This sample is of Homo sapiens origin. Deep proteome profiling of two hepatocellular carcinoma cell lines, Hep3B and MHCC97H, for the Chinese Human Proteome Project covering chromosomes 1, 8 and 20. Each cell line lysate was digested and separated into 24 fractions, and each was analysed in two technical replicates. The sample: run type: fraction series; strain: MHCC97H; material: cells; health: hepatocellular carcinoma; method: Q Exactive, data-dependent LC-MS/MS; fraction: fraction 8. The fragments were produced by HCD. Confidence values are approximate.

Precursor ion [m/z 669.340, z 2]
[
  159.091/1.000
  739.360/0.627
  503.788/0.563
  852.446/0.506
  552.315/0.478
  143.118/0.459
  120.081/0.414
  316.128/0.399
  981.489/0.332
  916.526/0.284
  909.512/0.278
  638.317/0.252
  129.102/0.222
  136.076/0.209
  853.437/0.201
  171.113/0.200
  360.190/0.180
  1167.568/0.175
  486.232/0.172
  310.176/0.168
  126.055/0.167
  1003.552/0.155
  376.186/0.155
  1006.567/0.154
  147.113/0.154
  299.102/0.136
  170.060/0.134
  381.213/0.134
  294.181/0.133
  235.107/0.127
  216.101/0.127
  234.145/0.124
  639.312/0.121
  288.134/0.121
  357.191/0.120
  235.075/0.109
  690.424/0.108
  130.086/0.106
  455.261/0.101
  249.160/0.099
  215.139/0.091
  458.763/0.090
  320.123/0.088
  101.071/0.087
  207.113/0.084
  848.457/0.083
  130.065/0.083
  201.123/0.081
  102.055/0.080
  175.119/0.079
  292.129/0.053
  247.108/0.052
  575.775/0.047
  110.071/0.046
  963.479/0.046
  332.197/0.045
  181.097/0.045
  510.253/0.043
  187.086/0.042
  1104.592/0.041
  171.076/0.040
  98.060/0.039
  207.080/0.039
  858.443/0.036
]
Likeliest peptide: AVWEITGAEFSK (prob. 99%)
PTMs: none | Calculated monoisotopic mass: 1336.6663 Da | Share of listed intensity explained: 54% | From protein: DNA ligase 3 (LIG3, P49916) | Protein positions: 780-791 | Organism: Homo sapiens | Residues the ladder does not order: A1-V2, G7-A8
Ion assignments:
y1: 147.113
y2: 234.145
y3: 381.213
y4: 510.253
y6: 638.317
y7: 739.360
y8: 852.446
y9: 981.489
y10: 1167.568
b2: 171.113
b3: 357.191
b4: 486.232
y1-H2O: 129.102
y1-NH3: 130.086
y9-H2O: 963.479
y10-NH3^2+: 575.775
a2: 143.118
int. FS-CO: 207.113
int. IT: 215.139
int. FS: 235.107
int. WE-CO: 288.134
int. WE: 316.128
immonium E: 102.055
immonium F: 120.081
immonium W: 159.091